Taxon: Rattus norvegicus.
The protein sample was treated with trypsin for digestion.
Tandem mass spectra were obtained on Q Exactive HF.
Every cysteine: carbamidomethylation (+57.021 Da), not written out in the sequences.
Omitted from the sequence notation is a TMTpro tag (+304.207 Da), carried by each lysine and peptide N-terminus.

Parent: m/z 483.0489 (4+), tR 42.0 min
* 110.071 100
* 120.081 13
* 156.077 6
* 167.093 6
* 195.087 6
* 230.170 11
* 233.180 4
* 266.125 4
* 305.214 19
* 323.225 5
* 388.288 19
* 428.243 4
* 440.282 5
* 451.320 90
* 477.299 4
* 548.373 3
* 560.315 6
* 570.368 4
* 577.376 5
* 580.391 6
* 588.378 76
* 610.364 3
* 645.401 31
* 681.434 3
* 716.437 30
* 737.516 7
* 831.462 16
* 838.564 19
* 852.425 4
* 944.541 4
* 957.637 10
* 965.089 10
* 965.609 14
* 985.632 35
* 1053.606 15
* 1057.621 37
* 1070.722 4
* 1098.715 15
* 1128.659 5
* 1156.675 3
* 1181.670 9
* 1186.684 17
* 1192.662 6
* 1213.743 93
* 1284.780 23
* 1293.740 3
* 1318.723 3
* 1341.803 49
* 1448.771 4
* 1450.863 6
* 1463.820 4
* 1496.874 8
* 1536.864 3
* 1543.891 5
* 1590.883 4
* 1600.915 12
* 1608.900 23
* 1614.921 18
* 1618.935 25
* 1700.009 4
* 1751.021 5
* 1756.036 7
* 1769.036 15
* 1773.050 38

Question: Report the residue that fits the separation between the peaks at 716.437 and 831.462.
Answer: The interval measures 115.025 and matches aspartate (D), residue mass 115.027.

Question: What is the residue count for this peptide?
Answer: Residue count: 9.

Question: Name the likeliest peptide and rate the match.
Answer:
  KTFLDAGHK - very high, 99%

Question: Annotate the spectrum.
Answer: imm H (110.071) | imm F (120.081) | int GH-28 (167.093) | int GH (195.087) | int AGH (266.125) | tag ion (305.214) | y1 (451.320) | y2-18 (570.368) | y2 (588.378) | y3 (645.401) | y4 (716.437) | b1 (737.516) | y5 (831.462) | b2 (838.564) | y6 (944.541) | a3 (957.637) | parent^2 (965.089) | b3 (985.632) | a4 (1070.722) | b4 (1098.715) | y8 (1192.662) | b5 (1213.743) | b6 (1284.780) | b7 (1341.803)

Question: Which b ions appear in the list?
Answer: b1, b2, b3, b4, b5, b6 and b7.